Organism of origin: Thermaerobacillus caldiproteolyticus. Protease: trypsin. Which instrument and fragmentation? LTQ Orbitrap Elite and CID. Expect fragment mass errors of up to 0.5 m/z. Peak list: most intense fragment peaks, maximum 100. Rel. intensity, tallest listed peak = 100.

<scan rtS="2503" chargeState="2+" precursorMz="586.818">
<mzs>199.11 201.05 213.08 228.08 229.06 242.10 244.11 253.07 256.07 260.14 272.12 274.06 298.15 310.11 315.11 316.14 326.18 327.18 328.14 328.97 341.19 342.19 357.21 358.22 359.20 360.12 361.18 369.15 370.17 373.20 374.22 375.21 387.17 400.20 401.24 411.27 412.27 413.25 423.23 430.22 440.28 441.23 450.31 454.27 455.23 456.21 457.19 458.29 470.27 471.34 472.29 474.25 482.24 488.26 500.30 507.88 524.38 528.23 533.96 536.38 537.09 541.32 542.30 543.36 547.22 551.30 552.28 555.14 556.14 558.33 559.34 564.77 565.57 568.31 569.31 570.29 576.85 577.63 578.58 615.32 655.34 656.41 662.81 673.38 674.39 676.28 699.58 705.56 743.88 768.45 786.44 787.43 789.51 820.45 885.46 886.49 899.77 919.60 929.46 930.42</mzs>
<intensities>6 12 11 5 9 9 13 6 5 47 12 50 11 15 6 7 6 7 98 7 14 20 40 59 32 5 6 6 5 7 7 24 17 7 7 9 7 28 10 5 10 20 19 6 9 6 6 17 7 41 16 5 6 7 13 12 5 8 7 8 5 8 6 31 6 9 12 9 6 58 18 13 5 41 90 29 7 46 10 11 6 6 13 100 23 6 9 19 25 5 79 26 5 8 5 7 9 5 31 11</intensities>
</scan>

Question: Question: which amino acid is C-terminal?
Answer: The residue is lysine (K).

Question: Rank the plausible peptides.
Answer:
- TGDILDSARPK	0.99

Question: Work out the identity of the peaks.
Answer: y2 (244.11); b3-H2O (256.07); b3 (274.06); b4-H2O (369.15); b4 (387.17); y3 (400.20); y8++ (450.31); y4-NH3 (454.27); y4 (471.34); y4 iso1 (472.29); b5-H2O (482.24); b5 (500.30); y9++ (507.88); y10++ (536.38); y5-NH3 (541.32); y5 (558.33); y5 iso1 (559.34); prec-H2O++ (577.63); b6 (615.32); y6-H2O (655.34); y6 (673.38); y6 iso1 (674.39); y7-H2O (768.45); y7 (786.44); y7 iso1 (787.43); b9 (929.46); b9 iso1 (930.42)

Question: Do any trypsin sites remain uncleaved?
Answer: None were missed.

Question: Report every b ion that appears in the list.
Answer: b3, b4, b5, b6 and b9.